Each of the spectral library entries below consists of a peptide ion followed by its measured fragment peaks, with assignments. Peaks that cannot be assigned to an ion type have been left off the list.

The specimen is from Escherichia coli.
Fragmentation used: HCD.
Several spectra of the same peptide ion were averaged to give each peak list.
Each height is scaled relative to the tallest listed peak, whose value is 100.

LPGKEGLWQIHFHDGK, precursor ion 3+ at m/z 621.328
(1167.580, 12) y9
(1009.549, 14) b9
(964.467, 11) y8-NH3
(874.953, 30) y15^2
(853.438, 24) y7
(829.931, 14) b14^2
(826.427, 42) y14^2
(817.424, 11) y14-H2O^2
(797.915, 12) y13^2
(740.350, 53) y6
(733.868, 19) y12^2
(724.863, 17) y12-H2O^2
(669.345, 14) y11^2
(615.327, 11) precursor-H2O^3
(603.290, 30) y5
(583.638, 100) y15^3
(456.224, 23) y4
(370.677, 12) y6^2
(319.164, 19) y3
(283.178, 21) internal PGK
(211.146, 16) b2
(204.136, 66) y2
(186.125, 37) y2-H2O
(183.151, 28) a2
(159.093, 42) imm(W)
(147.114, 25) y1
(130.087, 14) y1-NH3
(129.103, 91) y1-H2O
Probability correct: 0.99

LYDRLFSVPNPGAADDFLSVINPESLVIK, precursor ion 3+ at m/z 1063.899
(1759.957, 9) y16
(1731.849, 9) b16
(1688.917, 9) y15
(1616.815, 4) b15
(1573.888, 7) y14
(1501.786, 6) b14
(1458.861, 8) y13
(1430.748, 11) b13
(1359.711, 6) b12
(1311.797, 24) y12
(1205.637, 72) b10
(1198.710, 70) y11
(1177.639, 6) a10
(1111.679, 25) y10
(1098.585, 8) y21^2
(1081.048, 4) b20-NH3^2
(1012.608, 68) y9
(994.539, 100) b8
(993.038, 14) y19^2
(987.500, 4) b18-H2O^2
(976.528, 9) b8-H2O
(966.545, 28) a8
(939.961, 5) b17^2
(931.455, 5) b17-NH3^2
(899.524, 48) y8
(895.471, 15) b7
(877.460, 5) b7-H2O
(808.439, 15) b6
(785.481, 46) y7
(639.372, 5) internal PESLVI
(559.384, 9) y5
(527.211, 23) internal PGAADD
(526.291, 8) internal PESLV
(508.256, 5) internal PNPGAA
(472.352, 4) y4
(437.216, 7) internal PNPGA
(412.184, 16) internal PGAAD
(366.179, 8) internal PNPG
(359.267, 8) y3
(314.136, 4) internal PES
(297.157, 7) internal PGAA
(260.198, 9) y2
(227.103, 5) internal PE
(226.120, 10) internal PGA
Probability correct: 0.99

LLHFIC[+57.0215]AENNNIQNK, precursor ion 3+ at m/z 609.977
(844.426, 11) y7
(624.387, 16) b5
(511.304, 28) b4
(502.297, 13) y4
(483.309, 16) a4
(389.214, 17) y3
(372.188, 34) y3-NH3
(371.203, 20) y3-H2O
(364.234, 54) b3
(261.156, 37) y2
(244.130, 12) y2-NH3
(227.175, 14) b2
(199.180, 33) a2
(147.113, 53) y1
(133.043, 24) imm(C(cam))
(130.086, 36) y1-NH3
(129.102, 100) y1-H2O
Probability correct: 0.99